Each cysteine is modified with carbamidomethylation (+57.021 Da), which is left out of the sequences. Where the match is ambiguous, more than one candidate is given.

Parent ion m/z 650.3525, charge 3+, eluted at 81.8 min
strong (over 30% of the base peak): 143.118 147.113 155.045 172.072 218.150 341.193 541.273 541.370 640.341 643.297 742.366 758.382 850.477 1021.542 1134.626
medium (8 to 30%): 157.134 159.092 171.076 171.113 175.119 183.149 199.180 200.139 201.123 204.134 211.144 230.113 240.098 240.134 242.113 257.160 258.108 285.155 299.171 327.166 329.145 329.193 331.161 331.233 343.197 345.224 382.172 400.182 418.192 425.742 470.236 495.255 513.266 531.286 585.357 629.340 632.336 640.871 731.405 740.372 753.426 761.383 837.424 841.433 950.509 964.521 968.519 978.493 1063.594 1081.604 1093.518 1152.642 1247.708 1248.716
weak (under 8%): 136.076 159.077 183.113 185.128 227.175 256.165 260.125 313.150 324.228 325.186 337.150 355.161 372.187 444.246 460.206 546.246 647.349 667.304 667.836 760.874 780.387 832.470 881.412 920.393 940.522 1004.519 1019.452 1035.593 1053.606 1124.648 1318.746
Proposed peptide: GNLSTSAAILGNPLVAEHGK, 99%
PTMs: none; Elemental formula: C84H141N25O28; Precursor mass error: -1.1 ppm; Bond coverage: 16 of 19; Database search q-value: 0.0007; From protein: Ba1 globin, like (hbba1, A0A8C4DPK7); Measured neutral mass: 1948.036 Da; Peptide ends: one end was not made by the enzyme; Order not fixed by the main ion series: G1-N2, T5-A7
Explained peaks:
172.072 → b2
850.477 → y8
1021.542 → y10
1134.626 → y11
541.273 → y5
147.113 → y1
341.193 → y3
640.341 → y6
155.045 → b2-NH3
285.155 → b3
230.113 → int(SAA)
964.521 → y9
331.161 → int(TSAA)
1248.716 → y12 M+1
1247.708 → y12
753.426 → y7
470.236 → y4
425.742 → y8²⁺
204.134 → y2
343.197 → int(SAAI)
257.160 → a3
242.113 → int(TSA-H2O)
256.165 → int(AAI)
1004.519 → y10-NH3
372.187 → b4
647.349 → int(PLVAEH)
355.161 → b4-NH3
325.186 → int(NPL)
1318.746 → y13
260.125 → int(TSA)
832.470 → y8-H2O

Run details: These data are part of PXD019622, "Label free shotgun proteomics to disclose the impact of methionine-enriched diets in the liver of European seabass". Material from Dicentrarchus labrax was analysed. Sample conditions: material: liver; time: 85 days of feeding. Digestion enzyme: trypsin. Spectra from Q Exactive.